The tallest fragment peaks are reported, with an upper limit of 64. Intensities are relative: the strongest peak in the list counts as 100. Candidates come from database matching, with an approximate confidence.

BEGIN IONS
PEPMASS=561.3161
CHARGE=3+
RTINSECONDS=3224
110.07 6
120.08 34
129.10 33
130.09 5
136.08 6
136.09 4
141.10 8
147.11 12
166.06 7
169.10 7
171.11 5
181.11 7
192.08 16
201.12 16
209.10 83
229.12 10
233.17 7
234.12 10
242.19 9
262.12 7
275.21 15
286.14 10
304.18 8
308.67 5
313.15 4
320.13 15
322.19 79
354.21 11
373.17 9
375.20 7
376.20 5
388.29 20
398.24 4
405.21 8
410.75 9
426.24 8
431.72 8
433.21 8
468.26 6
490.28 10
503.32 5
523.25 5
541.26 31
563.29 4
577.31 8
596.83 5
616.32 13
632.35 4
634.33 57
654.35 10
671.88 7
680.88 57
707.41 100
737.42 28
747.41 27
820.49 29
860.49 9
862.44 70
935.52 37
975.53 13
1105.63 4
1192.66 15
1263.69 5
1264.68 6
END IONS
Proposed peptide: AHLPASGLDIFGDLKK
Posterior probability: 0.99
Lower-ranked matches: none found
Monoisotopic mass: 1680.9199 Da
Matched intensity: 90%
Backbone bonds with an ion: 13 of 15
Protein match: Signal peptidase complex catalytic subunit SEC11C (SEC11C, Q9BY50)
Taxon: Homo sapiens
Measured neutral mass: 1680.926 Da
Order not fixed by the main ion series: A1-H2, F11-G12
Matched peaks: 707.41 is y6; 209.10 is b2; 322.19 is b3; 862.44 is b9; 680.88 is y13++; 634.33 is b7; 935.52 is y8; 120.08 is F immonium; 129.10 is y1-H2O; 541.26 is internal PASGLD; 820.49 is y7; 737.42 is y14++; 747.41 is b8; 388.29 is y3; 201.12 is internal LD-CO; 320.13 is internal FGD; 1192.66 is y11; 275.21 is y2; 975.53 is b10; 616.32 is b7-H2O; 147.11 is y1; 354.21 is y6++; 490.28 is b5; 229.12 is internal LD; 286.14 is internal GLD; 373.17 is internal SGLD; 410.75 is y7++; 242.19 is internal LK; 431.72 is b9++; 304.18 is b3-H2O; 433.21 is internal DIFG; 426.24 is internal PASGL; 577.31 is b6; 141.10 is internal PA-CO; 169.10 is internal PA; 671.88 is y13-H2O++; 181.11 is a2; 110.07 is H immonium; 1264.68 is y12 13C; 468.26 is y8++; 503.32 is y4; 130.09 is y1-NH3; 1263.69 is y12; 596.83 is y11++; 171.11 is internal GL; 308.67 is b7-H2O++; 1105.63 is y10; 313.15 is internal PASG; 632.35 is y12++

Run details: Sample organism: Homo sapiens. How were the ions fragmented? By HCD.